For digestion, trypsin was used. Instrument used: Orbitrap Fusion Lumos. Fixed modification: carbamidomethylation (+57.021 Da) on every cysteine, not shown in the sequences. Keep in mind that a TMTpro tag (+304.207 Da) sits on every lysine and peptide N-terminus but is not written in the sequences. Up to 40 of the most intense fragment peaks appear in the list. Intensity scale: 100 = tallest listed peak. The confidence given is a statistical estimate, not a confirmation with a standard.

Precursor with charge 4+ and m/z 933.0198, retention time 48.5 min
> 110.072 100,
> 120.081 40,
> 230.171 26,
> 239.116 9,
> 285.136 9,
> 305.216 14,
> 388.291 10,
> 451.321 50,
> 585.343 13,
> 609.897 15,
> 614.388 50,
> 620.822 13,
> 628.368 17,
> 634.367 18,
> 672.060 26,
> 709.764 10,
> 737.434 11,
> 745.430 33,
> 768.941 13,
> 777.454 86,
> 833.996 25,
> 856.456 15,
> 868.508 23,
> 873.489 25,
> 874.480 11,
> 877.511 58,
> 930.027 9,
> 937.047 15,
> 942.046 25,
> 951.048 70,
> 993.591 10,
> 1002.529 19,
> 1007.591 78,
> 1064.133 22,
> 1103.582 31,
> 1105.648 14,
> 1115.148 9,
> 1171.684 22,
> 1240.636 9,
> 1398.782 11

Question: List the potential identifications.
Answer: RKPVEGYDISFLITNFHTEQMYK
How sure: 0.99

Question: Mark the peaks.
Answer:
ion	m/z
y1	451.321
y2	614.388
y3	745.430
y4	873.489
y5	1002.529
y6	1103.582
y7	1240.636
y7²⁺	620.822
b5²⁺	609.897
b8²⁺	777.454
b9²⁺	833.996
b10²⁺	877.511
b10³⁺	585.343
b11²⁺	951.048
b11³⁺	634.367
b12²⁺	1007.591
b12³⁺	672.060
b13²⁺	1064.133
b13³⁺	709.764
b15²⁺	1171.684
y4-NH3	856.456
b8-NH3²⁺	768.941
b10-H2O²⁺	868.508
b11-H2O²⁺	942.046
b14-H2O²⁺	1105.648
int HT	239.116
int FH	285.136
imm(H)	110.072
imm(F)	120.081
whole tag	305.216